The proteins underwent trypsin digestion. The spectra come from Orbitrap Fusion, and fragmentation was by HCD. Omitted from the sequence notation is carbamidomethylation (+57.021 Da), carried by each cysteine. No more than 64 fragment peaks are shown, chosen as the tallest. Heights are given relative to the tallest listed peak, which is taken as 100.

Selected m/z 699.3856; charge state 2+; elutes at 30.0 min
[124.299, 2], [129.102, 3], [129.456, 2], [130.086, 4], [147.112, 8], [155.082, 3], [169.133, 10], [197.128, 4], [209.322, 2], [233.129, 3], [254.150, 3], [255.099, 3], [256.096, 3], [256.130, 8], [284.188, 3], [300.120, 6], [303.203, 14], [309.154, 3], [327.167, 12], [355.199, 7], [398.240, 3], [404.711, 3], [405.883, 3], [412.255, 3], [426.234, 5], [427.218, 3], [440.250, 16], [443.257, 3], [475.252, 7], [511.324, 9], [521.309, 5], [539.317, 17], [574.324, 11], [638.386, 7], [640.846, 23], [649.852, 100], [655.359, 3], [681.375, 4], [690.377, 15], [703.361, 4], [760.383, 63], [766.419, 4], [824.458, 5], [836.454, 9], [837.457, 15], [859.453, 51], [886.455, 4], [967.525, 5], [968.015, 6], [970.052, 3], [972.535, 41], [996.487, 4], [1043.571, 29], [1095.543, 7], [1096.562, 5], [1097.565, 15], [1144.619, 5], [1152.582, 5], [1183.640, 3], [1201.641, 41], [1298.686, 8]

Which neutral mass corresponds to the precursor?
That works out to 1396.757 Da: (m/z − 1.00728) × 2.

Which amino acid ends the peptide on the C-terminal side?
Lysine, written K.

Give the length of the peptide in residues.
Residues: 15.

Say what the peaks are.
147.112 -> y1 +K; 303.203 -> y3 +GV; 475.252 -> y5 +GD; 574.324 -> y6 +V; 703.361 -> y7 +E; 760.383 -> y8 +G; 859.453 -> y9 +V; 972.535 -> y10 +L; 1043.571 -> y11 +A; 1144.619 -> y12 +T; 1201.641 -> y13 +G; 1298.686 -> y14 +P; 649.852 -> y14++; 197.128 -> b2 +VP; 254.150 -> b3 +G; 355.199 -> b4 +T; 426.234 -> b5 +A; 539.317 -> b6 +L; 638.386 -> b7 +V; 824.458 -> b9 +GE; 1152.582 -> b13; 129.102 -> y1-H2O; 130.086 -> y1-NH3; 1183.640 -> y13-H2O; 640.846 -> y14-H2O++; 521.309 -> b6-H2O; 169.133 -> a2; 398.240 -> a5; 511.324 -> a6; 690.377 -> precursor-H2O++; 155.082 -> int(PG); 256.130 -> int(PGT); 327.167 -> int(PGTA); 440.250 -> int(PGTAL)

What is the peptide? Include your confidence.
VPGTALVGEVGDGVK
How sure: confident